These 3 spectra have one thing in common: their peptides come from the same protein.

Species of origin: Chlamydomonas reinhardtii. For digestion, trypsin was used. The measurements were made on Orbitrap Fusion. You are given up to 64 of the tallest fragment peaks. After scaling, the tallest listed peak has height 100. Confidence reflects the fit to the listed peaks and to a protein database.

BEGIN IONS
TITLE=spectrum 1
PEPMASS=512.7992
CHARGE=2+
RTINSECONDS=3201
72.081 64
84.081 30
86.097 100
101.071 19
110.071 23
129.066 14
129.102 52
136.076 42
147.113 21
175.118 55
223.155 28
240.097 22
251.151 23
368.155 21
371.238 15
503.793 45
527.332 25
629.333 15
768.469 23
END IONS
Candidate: QQQLGVPVR
Assignment confidence: almost certain, 98%
What each peak is: 86.097: Imm-L/I, 72.081: Imm-V, 175.118: y1, 503.793: precursor-H2O^2, 527.332: y5, 768.469: y7, 240.097: b2-NH3, 368.155: b3-NH3, 101.071: a1, 371.238: y3

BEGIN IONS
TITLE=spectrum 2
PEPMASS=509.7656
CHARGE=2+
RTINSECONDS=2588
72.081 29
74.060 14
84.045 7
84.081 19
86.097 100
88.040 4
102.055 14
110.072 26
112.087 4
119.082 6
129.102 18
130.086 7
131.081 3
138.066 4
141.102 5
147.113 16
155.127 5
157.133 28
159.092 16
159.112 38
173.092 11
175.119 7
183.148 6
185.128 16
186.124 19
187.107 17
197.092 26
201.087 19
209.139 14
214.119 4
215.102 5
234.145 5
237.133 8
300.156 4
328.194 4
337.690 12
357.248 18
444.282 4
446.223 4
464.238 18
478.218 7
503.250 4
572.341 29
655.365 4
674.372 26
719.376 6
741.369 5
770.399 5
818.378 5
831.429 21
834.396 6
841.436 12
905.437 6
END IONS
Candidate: LADM[+15.9949]GASPLK
Assignment confidence: almost certain, 99%
What each peak is: 86.097: Imm-L/I, 572.341: y6, 157.133: a2, 84.081: Imm-K-NH3, 357.248: y3, 129.102: y1-H2O, 147.113: y1, 185.128: b2, 841.436: y9-CH4SO, 130.086: y1-NH3, 834.396: y8, 905.437: y9, 719.376: y7, 770.399: y8-CH4SO, 300.156: b3, 444.282: y4, 88.040: Imm-D

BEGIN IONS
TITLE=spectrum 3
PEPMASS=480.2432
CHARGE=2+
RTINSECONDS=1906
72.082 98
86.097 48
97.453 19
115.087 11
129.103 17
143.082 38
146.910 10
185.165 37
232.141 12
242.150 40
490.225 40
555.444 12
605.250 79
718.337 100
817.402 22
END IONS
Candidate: AAVIDEEGR
Assignment confidence: almost certain, 99%
What each peak is: 718.337: y6, 72.082: Imm-V, 605.250: y5, 86.097: Imm-L/I, 490.225: y4, 242.150: b3, 143.082: b2, 817.402: y7, 232.141: y2, 115.087: a2

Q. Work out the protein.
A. D-ribulose kinase (CHLRE_02g098150v5, A8I252).

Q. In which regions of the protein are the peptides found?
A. AAVIDEEGR (25-33), LADMGASPLK (413-422), QQQLGVPVR (441-449).

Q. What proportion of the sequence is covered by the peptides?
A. 6% of the sequence (28 out of 485 residues).